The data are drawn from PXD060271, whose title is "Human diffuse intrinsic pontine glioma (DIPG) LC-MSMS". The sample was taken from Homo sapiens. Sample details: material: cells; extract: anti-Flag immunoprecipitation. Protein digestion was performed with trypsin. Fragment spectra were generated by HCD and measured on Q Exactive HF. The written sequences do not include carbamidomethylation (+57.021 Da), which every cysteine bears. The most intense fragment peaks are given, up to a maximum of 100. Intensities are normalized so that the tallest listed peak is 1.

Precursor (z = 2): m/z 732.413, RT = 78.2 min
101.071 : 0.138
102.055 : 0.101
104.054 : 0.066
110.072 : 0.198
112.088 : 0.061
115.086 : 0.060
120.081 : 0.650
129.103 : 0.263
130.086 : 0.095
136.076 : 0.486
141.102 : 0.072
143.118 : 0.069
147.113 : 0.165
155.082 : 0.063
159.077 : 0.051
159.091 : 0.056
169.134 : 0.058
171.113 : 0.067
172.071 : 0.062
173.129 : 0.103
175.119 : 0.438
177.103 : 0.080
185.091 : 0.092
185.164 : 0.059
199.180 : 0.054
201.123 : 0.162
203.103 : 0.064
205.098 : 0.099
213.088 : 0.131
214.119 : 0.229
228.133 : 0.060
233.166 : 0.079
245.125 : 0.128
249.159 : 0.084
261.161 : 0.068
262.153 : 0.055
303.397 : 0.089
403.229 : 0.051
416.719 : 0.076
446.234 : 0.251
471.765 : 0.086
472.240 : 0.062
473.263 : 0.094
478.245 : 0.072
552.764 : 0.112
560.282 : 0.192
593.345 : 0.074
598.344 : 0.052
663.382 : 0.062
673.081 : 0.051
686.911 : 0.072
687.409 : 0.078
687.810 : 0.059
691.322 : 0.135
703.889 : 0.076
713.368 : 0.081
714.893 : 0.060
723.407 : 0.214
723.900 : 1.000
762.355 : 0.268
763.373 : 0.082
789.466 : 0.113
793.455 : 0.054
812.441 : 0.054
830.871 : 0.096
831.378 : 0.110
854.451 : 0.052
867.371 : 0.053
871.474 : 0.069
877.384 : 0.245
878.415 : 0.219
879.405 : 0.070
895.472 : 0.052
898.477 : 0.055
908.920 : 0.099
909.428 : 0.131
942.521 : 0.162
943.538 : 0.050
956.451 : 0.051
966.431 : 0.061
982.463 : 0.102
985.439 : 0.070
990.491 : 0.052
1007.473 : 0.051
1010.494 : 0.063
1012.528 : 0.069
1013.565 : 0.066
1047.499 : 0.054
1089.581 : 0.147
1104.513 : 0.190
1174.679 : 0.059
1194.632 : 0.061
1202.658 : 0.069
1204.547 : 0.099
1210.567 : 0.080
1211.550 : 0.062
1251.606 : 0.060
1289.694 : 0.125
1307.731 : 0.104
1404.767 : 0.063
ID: RLCLQSIAFISR
Assignment confidence: almost certain, 99%
Close rivals: none
Calculated mass: 1462.8079 Da | Intensity explained: 32% | Bond coverage: 8 of 11 | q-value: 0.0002 | Protein: Transmembrane protein 33 (TMEM33, P57088) | Organism: Homo sapiens | Order not fixed by the main ion series: C3-Q5, S6-I7
Peak annotations: [(101.071, "imm Q"), (112.088, "imm R-17"), (120.081, "imm F"), (175.119, "y1"), (245.125, "y2-17"), (262.153, "y2"), (471.765, "b8^2"), (593.345, "y5"), (723.407, "p-18^2"), (723.900, "p-17^2"), (793.455, "y7"), (854.451, "b7-17"), (871.474, "b7"), (942.521, "b8"), (1089.581, "b9"), (1174.679, "a10"), (1194.632, "y10"), (1202.658, "b10"), (1289.694, "b11"), (1307.731, "y11")]